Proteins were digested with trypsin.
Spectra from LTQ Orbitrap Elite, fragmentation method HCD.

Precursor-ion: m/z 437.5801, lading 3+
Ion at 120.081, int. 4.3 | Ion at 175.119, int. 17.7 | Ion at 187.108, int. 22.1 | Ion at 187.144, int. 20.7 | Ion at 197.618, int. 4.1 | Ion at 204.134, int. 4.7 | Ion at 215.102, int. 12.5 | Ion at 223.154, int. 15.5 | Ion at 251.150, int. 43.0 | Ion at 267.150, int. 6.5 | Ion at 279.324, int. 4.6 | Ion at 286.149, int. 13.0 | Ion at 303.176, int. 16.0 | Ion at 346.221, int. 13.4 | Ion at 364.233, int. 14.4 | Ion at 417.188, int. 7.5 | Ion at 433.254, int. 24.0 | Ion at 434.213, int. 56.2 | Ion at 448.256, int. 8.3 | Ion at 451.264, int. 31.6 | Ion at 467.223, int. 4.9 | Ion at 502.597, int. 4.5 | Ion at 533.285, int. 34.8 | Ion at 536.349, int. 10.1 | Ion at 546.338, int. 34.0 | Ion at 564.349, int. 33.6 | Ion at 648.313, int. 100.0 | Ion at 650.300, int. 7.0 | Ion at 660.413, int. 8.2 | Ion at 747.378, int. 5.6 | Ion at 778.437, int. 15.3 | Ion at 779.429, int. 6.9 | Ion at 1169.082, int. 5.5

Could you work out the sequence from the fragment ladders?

Precursor m/z = 437.5801, charge = 3+, neutral mass = 1309.718 Da.

Series: y; read from: C-terminus; start: water plus a proton (19.018):
y1 175.119: +156.101 = R
y2 303.176: +128.057 = Q
y3 434.213: +131.037 = M
y4 533.285: +99.072 = V
y5 648.313: +115.028 = D
y6 747.378: +99.065 = V
Between the last y ion and the whole peptide (MH+): 563.35 = residues left unassigned

The b ions, taken from the N-terminus, build up from a proton (1.007):
b2 251.150: +250.143 = perhaps H + L/I (order unknown)
b3 364.233: +113.083 = L/I
b4 451.264: +87.031 = S
b5 564.349: +113.085 = L/I
b7 778.437: +214.088 = perhaps D + V (order unknown)

Partial sequence: [250.143]LSLVDVMQR. Mass does not tell L from I, so L stands for either.

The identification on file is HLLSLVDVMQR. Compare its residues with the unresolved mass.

- HL: calculated 250.143, observed 250.143
Total: 1309.718 Da calculated, 1309.718 Da from the precursor.

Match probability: 0.99
Explained peaks:
  175.12 y1
  303.18 y2
  434.21 y3
  533.29 y4
  267.15 y4^2
  648.31 y5
  747.38 y6
  251.15 b2
  364.23 b3
  451.26 b4
  564.35 b5
  778.44 b7
  286.15 y2-NH3
  417.19 y3-NH3
  346.22 b3-H2O
  433.25 b4-H2O
  546.34 b5-H2O
  223.15 a2
  187.11 int(VD-CO)
  215.10 int(VD)